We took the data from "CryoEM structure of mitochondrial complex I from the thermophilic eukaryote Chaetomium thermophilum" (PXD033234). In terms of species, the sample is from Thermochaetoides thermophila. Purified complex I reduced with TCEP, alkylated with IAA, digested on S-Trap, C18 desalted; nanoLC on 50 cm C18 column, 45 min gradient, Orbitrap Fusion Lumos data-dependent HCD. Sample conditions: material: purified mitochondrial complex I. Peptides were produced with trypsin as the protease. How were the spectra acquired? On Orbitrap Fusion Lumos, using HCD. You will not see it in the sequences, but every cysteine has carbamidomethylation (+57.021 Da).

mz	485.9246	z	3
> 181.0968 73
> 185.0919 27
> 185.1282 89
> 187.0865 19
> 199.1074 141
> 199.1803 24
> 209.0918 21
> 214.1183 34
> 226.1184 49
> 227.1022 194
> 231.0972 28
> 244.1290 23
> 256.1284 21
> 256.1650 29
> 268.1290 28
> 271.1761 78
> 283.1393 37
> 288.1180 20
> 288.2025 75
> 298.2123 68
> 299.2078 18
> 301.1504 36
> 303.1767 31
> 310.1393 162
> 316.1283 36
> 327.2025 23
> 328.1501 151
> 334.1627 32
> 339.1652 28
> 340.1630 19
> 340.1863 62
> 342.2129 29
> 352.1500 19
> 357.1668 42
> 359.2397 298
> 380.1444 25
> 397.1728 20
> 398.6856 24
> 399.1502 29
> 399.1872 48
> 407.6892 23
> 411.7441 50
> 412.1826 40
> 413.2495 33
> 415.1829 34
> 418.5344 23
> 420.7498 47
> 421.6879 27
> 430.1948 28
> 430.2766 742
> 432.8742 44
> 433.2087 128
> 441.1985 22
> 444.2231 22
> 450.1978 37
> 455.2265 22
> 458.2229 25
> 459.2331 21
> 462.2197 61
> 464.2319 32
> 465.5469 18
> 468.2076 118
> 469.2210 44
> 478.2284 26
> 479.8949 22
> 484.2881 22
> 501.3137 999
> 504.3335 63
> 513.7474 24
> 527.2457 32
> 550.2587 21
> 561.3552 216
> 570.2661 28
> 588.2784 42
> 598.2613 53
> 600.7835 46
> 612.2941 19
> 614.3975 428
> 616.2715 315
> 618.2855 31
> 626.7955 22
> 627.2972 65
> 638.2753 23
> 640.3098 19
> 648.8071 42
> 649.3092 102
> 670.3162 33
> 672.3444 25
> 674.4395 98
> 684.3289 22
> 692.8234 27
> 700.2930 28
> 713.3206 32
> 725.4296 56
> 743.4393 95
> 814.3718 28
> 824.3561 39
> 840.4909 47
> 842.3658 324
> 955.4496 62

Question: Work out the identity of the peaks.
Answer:
  185.1282 LA internal
  199.1074 EP-CO internal
  209.0918 EP-H2O internal
  214.1183 AAA internal
  227.1022 EP internal
  244.1290 DK internal
  256.1650 LAA internal
  271.1761 y(2)-NH3
  283.1393 b(3)-H2O
  288.2025 y(2)
  301.1504 b(3)
  316.1283 WE internal
  327.2025 LAAA internal
  340.1863 PEL internal
  342.2129 y(3)-NH3
  357.1668 b(6)++
  359.2397 y(3)
  411.7441 y(8)-H2O++
  413.2495 y(4)-NH3
  420.7498 y(8)++
  421.6879 b(7)++
  430.2766 y(4)
  444.2231 KWE internal
  469.2210 b(4)-H2O
  478.2284 b(8)++
  484.2881 y(5)-NH3
  501.3137 y(5)
  513.7474 b(9)++
  588.2784 a(5)
  598.2613 b(5)-H2O
  614.3975 y(6)
  616.2715 b(5)
  713.3206 b(6)
  725.4296 y(7)-H2O
  743.4393 y(7)
  814.3718 a(7)
  824.3561 b(7)-H2O
  840.4909 y(8)
  842.3658 b(7)
  955.4496 b(8)

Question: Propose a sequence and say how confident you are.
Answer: GDKWEPELAAAIR
Confidence: 98%